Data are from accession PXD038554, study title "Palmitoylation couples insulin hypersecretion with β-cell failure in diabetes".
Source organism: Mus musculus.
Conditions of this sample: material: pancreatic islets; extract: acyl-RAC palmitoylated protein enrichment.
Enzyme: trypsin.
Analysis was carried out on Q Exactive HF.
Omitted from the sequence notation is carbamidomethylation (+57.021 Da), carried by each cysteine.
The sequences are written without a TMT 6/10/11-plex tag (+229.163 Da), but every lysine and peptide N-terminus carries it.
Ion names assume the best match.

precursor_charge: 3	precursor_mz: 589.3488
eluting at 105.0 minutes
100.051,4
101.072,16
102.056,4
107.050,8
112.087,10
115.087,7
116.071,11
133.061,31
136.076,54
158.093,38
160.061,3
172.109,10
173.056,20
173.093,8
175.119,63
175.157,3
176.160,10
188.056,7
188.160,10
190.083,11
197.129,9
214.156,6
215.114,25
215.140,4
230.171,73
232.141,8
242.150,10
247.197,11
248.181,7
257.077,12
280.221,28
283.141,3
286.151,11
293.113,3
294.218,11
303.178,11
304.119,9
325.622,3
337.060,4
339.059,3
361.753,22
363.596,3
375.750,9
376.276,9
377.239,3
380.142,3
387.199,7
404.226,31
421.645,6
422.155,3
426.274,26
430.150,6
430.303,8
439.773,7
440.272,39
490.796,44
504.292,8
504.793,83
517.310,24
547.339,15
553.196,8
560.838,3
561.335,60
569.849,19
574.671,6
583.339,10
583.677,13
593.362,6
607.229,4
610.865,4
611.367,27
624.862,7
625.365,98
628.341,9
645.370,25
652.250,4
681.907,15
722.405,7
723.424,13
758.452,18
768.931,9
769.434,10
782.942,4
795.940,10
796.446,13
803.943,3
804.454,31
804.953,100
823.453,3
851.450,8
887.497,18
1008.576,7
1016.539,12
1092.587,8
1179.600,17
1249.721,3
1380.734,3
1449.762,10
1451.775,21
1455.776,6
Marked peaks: y1 175.119; y2 232.141; y3 303.178; y4 404.226; y5 517.310; y6 645.370; y7 758.452; y8 887.497; y9 1016.539; y10 1179.600; b1++ 294.218; b2++ 375.750; b3++ 440.272; b4 1008.576; b4++ 504.793; b5++ 561.335; b6 1249.721; b6++ 625.365; b7++ 681.907; y1-NH3 158.093; y2-NH3 215.114; y3-NH3 286.151; y4-NH3 387.199; y6-NH3 628.341; b8-H2O++ 723.424; p-H2O+++ 583.339; p-NH3+++ 583.677; internal-TA 173.093; internal-IT-H2O 197.129; internal-LQ-CO 214.156; internal-IT 215.140; internal-LQ 242.150; internal-YE 293.113; internal-YEE 422.155; imm. Q 101.072; imm. E 102.056; imm. R-NH3 112.087; imm. Y 136.076; tag ion 230.171
Sequence: KYEELQITAGR (0.99)
PTMs: only the fixed ones
Calculated monoisotopic mass: 1765.0140 Da
Share of listed intensity explained: 55%
Bond coverage: 10 of 10
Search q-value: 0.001
Termini: one end was not made by the enzyme
Stretches of unproven order: none